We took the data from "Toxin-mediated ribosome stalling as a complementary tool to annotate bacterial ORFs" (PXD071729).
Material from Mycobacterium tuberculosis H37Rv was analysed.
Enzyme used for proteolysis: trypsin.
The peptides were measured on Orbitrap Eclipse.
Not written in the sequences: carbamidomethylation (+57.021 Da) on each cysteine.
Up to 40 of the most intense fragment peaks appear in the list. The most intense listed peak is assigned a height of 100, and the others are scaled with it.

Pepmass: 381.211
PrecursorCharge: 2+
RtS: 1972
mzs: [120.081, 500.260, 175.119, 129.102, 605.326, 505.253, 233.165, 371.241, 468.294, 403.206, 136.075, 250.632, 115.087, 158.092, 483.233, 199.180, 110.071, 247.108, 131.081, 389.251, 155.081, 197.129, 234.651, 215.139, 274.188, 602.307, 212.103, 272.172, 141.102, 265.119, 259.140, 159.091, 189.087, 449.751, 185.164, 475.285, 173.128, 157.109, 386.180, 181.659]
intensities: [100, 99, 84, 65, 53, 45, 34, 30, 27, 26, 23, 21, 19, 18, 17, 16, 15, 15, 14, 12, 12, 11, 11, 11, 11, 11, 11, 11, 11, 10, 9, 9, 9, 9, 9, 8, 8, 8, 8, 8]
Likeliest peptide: GVSELTR, highly likely
Monoisotopic mass: 760.4079 Da
Intensity explained: 30%
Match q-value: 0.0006
Protein: DNA polymerase I (polA, P9WNU5)
Protein's organism: Mycobacterium tuberculosis
Measured neutral mass: 760.407 Da
Order not shown by the fragments: G1-V2, S3-E4, L5-T6
Fragment annotation:
mz,ion
129.102,a2+
157.109,y1-H2O+
158.092,y1-NH3+
175.119,y1+
259.140,y2-NH3+
371.241,y3-H2O+
389.251,y3+
605.326,y5+